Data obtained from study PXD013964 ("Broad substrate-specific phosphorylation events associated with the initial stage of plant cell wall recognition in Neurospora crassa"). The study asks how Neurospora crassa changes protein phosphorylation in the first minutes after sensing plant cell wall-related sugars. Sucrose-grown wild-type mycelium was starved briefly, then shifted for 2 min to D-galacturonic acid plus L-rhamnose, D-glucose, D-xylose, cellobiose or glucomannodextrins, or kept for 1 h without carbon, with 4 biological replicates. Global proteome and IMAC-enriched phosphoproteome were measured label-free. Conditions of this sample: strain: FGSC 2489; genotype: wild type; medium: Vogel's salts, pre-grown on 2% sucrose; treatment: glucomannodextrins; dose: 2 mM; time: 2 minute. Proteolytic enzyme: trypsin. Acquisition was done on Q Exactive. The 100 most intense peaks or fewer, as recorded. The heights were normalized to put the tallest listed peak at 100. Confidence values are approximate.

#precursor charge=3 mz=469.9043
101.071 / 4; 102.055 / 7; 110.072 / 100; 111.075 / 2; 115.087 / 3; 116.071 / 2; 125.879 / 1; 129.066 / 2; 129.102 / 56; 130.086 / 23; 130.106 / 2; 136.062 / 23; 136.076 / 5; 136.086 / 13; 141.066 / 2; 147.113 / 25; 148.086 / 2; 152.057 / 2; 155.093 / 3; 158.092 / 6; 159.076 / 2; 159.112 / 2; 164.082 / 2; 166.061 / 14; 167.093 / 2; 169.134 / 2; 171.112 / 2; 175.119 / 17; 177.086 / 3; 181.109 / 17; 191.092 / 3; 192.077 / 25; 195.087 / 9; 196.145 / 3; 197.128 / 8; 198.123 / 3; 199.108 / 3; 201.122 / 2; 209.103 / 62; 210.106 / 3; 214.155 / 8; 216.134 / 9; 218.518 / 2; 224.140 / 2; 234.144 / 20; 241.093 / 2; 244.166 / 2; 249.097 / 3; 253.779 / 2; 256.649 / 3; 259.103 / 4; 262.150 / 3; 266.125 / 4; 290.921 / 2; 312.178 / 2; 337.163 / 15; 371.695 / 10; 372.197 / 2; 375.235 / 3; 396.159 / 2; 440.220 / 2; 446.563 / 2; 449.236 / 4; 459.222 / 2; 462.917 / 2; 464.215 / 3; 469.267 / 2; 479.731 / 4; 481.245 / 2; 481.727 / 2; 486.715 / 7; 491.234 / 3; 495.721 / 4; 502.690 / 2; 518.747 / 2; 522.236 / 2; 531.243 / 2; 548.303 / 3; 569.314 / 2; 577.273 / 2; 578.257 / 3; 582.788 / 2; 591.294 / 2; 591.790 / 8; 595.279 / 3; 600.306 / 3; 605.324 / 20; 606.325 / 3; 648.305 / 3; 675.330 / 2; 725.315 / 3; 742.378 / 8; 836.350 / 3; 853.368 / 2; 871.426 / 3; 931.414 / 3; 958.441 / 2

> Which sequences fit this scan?
AHQLSEHGNSLSK
Estimated probability: 0.99

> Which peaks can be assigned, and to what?
- 101.071: Q immonium
- 102.055: E immonium
- 110.072: H immonium
- 111.075: H immonium isotope
- 129.102: y(1)-H2O
- 130.086: y(1)-NH3
- 130.106: y(1)-H2O isotope
- 147.113: y(1)
- 167.093: internal HG-CO
- 181.109: a(2)
- 191.092: b(2)-H2O
- 195.087: internal HG
- 201.122: internal LS
- 209.103: b(2)
- 210.106: b(2) isotope
- 216.134: y(2)-H2O
- 234.144: y(2)
- 241.093: internal GNS-H2O
- 259.103: internal GNS
- 266.125: internal HQ
- 337.163: b(3)
- 371.695: y(7)^2
- 372.197: y(7)^2 isotope
- 396.159: internal HGNS
- 479.731: y(9)^2
- 522.236: b(10)-H2O^2
- 531.243: b(10)^2
- 548.303: y(5)
- 591.294: y(11)-H2O^2
- 591.790: y(11)-NH3^2
- 600.306: y(11)^2
- 605.324: y(6)
- 606.325: y(6) isotope
- 648.305: b(6)-H2O
- 742.378: y(7)
- 871.426: y(8)
- 958.441: y(9)

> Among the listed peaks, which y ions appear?
y1, y2, y5, y6, y7, y8, y9 and y11.

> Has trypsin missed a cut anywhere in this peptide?
No, none.